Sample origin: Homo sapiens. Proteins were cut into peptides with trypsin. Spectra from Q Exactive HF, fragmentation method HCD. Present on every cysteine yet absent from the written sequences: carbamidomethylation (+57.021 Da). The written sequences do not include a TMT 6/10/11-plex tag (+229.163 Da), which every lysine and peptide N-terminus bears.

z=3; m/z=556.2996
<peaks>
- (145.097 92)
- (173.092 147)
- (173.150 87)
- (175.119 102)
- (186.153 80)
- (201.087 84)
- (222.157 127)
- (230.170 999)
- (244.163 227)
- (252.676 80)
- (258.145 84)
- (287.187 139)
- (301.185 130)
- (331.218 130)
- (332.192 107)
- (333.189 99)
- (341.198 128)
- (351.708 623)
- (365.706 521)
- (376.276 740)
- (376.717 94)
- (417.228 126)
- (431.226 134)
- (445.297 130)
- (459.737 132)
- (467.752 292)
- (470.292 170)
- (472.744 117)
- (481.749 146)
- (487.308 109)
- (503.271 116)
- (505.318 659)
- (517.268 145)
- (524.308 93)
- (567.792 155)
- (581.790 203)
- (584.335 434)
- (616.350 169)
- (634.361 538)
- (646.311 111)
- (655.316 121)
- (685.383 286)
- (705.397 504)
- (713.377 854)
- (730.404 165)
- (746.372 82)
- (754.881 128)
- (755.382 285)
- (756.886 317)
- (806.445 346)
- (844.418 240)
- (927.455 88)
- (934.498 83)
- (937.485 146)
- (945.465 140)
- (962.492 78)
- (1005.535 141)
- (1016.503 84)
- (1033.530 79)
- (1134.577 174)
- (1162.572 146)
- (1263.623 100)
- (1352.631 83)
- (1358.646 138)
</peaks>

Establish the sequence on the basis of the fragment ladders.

Precursor m/z 556.2996, charge 3+, neutral mass 1665.877 Da.

y ladder from the C-terminus, baseline water + proton = 19.018:
y1 376.276: +357.258 = K(+229.16)
y2 505.318: +129.042 = E
y3 634.361: +129.043 = E
y4 705.397: +71.036 = A
y5 806.445: +101.048 = T
y6 937.485: +131.040 = M
MH+ exceeds the last y ion by 729.40, corresponding to a gap (residues unknown)

The b series is read from the N-terminus and starts from a proton (1.007):
b1 331.218: +330.211 = T with the terminal +229.16
b ion 730.404: +399.186 = a gap (residues unknown)
b ion 962.492: +232.088 = perhaps M + T (order unknown)
b ion 1033.530: +71.038 = A
b ion 1162.572: +129.042 = E
What is left from the last b ion to MH+ less water: 486.30 = perhaps E + K(+229.16) (order unknown)

That gives T{399.186}MTAEEK; these steps do not settle the rest.

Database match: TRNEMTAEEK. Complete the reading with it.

- RNE: calculated 399.187, observed 399.186
Peptide mass: 1665.876 Da (calculated).

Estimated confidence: high, 99%
Matched peaks:
- int(TA-CO), 145.10
- int(TA), 173.09
- int(AE), 201.09
- whole tag, 230.17
- b(2)²⁺, 244.16
- b(3)²⁺, 301.19
- b(1), 331.22
- b(4)²⁺, 365.71
- y(1), 376.28
- b(5)²⁺, 431.23
- b(2)-NH3, 470.29
- b(6)-H2O²⁺, 472.74
- b(6)²⁺, 481.75
- y(2)-H2O, 487.31
- y(2), 505.32
- b(7)²⁺, 517.27
- b(8)²⁺, 581.79
- b(3)-NH3, 584.34
- y(3)-H2O, 616.35
- y(3), 634.36
- b(9)²⁺, 646.31
- y(4), 705.40
- b(4)-NH3, 713.38
- b(4), 730.40
- y(5), 806.45
- b(5)-NH3, 844.42
- a(6), 934.50
- y(6), 937.49
- b(6)-NH3, 945.47
- b(6), 962.49
- a(7), 1005.54
- b(7)-NH3, 1016.50
- b(7), 1033.53
- a(8), 1134.58
- b(8), 1162.57